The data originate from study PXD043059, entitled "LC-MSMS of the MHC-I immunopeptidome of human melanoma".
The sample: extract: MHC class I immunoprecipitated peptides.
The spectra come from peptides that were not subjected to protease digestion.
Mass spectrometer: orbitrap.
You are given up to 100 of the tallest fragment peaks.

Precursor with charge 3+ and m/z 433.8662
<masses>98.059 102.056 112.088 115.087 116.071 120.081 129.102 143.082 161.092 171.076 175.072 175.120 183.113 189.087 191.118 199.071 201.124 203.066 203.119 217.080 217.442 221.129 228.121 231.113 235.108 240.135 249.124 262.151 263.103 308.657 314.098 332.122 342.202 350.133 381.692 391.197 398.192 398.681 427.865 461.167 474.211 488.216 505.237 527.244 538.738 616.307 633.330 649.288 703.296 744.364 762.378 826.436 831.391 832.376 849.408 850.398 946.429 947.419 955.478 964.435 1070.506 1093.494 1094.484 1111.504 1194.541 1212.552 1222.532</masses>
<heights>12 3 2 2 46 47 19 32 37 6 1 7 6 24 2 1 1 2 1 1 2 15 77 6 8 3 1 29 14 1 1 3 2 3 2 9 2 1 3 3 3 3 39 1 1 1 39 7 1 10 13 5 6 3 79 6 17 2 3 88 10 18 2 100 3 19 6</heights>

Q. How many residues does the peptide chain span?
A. Length: 11 residues.

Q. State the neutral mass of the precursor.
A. M = (m/z − 1.00728) × 3 = 1298.577 Da.

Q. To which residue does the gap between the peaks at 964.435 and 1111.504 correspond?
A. The match is phenylalanine (F): gap 147.069, residue mass 147.068.

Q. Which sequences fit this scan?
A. STFDSEKNESR
Probability: 99%

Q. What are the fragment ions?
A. 102.06 -> E immonium; 112.09 -> R-NH3 immonium; 120.08 -> F immonium; 161.09 -> a2+; 171.08 -> b2-H2O+; 175.07 -> int(DS-CO); 175.12 -> y1+; 189.09 -> b2+; 203.07 -> int(DS); 221.13 -> int(TF-CO); 231.11 -> int(TF-H2O); 235.11 -> int(FD-CO); 249.12 -> int(TF); 262.15 -> y2+; 263.10 -> int(FD); 308.66 -> y5-NH3++; 332.12 -> int(FDS-H2O); 350.13 -> int(FDS); 381.69 -> y6++; 391.20 -> y3+; 427.87 -> precursor-H2O+++; 474.21 -> y8-NH3++; 488.22 -> y4-NH3+; 505.24 -> y4+; 616.31 -> y5-NH3+; 633.33 -> y5+; 744.36 -> y6-H2O+; 762.38 -> y6+; 831.39 -> y7-H2O+; 832.38 -> y7-NH3+; 849.41 -> y7+; 946.43 -> y8-H2O+; 964.44 -> y8+; 1093.49 -> y9-H2O+; 1094.48 -> y9-NH3+; 1111.50 -> y9+; 1194.54 -> y10-H2O+; 1212.55 -> y10+

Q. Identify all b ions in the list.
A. b2.

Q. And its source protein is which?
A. LIM domain and actin-binding protein 1 (LIMA1, Q9UHB6), residues 244 to 254.